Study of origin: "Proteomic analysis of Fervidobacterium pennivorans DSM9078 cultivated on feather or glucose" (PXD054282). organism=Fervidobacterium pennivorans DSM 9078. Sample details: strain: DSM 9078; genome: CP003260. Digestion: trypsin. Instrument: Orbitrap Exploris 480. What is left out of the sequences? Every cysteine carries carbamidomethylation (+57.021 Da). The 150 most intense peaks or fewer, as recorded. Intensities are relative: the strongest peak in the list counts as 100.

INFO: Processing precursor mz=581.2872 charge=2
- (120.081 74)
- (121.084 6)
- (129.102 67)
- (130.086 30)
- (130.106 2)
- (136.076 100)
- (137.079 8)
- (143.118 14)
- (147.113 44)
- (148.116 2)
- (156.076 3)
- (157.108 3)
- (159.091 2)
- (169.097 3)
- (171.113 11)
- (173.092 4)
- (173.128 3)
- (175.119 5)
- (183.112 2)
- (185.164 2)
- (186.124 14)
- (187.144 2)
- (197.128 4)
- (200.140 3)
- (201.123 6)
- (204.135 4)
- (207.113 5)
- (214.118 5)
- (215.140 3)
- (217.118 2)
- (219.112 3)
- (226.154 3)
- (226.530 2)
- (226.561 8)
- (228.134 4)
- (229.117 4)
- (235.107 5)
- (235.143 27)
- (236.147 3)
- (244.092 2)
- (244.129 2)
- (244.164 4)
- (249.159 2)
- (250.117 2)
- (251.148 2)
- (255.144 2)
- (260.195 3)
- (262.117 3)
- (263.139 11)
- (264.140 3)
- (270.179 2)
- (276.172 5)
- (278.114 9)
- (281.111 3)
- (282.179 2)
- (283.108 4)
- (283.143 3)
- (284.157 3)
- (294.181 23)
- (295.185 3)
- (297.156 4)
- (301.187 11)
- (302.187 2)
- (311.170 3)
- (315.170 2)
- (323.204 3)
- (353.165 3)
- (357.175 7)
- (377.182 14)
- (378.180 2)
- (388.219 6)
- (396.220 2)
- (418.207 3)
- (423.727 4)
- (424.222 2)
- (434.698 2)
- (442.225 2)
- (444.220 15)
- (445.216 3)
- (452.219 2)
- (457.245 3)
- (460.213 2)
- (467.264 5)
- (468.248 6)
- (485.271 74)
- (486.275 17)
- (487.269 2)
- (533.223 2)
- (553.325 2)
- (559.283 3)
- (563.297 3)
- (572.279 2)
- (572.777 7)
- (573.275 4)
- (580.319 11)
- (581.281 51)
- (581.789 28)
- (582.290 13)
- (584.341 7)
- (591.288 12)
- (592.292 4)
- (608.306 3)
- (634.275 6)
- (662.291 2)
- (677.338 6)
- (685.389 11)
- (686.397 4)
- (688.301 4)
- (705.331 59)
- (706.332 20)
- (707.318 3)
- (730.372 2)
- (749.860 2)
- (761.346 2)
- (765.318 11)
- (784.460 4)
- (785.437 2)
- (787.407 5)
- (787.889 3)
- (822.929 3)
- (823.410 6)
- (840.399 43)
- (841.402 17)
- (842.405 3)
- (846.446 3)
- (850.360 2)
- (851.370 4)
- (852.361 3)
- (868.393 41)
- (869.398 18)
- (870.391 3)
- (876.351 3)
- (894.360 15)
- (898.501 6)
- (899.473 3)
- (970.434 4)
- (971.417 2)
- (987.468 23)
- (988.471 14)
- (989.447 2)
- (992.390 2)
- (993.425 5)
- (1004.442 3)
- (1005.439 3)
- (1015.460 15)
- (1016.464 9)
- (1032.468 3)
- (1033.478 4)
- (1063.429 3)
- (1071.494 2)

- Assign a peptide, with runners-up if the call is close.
  RGTEFNYFK - 98%

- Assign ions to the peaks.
  147.113 y1; 294.181 y2; 457.245 y3; 444.220 b4; 591.288 b5; 705.331 b6; 353.165 b6(2+); 868.393 b7; 434.698 b7(2+); 1015.460 b8; 129.102 y1-18; 130.086 y1-17; 276.172 y2-18; 688.301 b6-17; 851.370 b7-17; 563.297 a5; 677.338 a6; 840.399 a7; 987.468 a8; 572.279 prec-18(2+); 572.777 prec-17(2+); 250.117 internal NY-28; 262.117 internal FN; 278.114 internal NY; 120.081 immonium F; 136.076 immonium Y; 121.084 immonium F 13C; 130.106 y1-18 13C; 137.079 immonium Y 13C; 148.116 y1 13C; 295.185 y2 13C; 573.275 prec-17(2+) 13C; 592.292 b5 13C; 706.332 b6 13C; 841.402 a7 13C; 842.405 a7 13C2; 869.398 b7 13C; 988.471 a8 13C; 1016.464 b8 13C